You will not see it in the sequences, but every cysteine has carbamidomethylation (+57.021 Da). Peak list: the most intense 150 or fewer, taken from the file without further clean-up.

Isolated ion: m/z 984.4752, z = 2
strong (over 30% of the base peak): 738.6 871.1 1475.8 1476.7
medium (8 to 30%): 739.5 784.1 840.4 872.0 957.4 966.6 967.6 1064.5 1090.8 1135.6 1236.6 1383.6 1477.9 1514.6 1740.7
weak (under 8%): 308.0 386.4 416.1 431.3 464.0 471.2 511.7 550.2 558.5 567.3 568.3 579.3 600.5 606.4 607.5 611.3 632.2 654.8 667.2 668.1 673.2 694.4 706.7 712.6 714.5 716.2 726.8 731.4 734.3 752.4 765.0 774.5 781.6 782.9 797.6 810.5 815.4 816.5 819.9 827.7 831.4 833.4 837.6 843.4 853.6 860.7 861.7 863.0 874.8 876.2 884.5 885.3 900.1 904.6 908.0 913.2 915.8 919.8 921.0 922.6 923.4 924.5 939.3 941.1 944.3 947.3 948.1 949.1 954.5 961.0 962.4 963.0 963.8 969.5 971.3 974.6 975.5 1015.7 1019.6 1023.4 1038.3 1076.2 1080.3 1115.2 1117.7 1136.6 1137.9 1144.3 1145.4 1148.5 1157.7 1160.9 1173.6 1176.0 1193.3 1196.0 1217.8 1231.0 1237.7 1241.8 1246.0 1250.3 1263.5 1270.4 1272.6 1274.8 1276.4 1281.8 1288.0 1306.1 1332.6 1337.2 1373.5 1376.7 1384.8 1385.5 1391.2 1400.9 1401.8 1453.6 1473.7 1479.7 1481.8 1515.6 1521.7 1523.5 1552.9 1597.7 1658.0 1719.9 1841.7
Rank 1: QVPEMFTPANTAIYEEK (prob. 0.99)
Modified residues: none; Molecular formula: C88H134N20O29S; Theoretical neutral mass: 1966.9346 Da; Share of listed intensity explained: 23%; Backbone bonds with an ion: 5 of 16; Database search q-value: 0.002; Protein: Tyrosinase copper-binding domain-containing protein (KP509_05G097300, A0A8T2UP64); Protein positions: 191-207; Taxon: Ceratopteris richardii
Interpreted peaks:
| m/z | ion |
|---|---|
| 871.1 | y15^2+ |
| 1236.6 | y11 |
| 1135.6 | y10 |
| 1383.6 | y12 or b13-17 |
| 1514.6 | y13 |
| 1740.7 | y15 |
| 1136.6 | y10 13C |
| 1237.7 | y11 13C |
| 816.5 | b7-17 |
| 752.4 | y6 |
| 567.3 | b5-18 |
| 833.4 | b7 |
| 815.4 | b7-18 |
| 1515.6 | y13 13C |

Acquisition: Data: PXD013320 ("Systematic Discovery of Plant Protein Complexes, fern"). Sampled organism(s): Ceratopteris richardii. Recorded for this sample: run type: fraction series; material: frond extract; extract: native extract, size exclusion chromatography. For digestion, trypsin was used. Data were collected on Orbitrap Fusion. Fragment masses are of low resolution, good to about 0.5 m/z.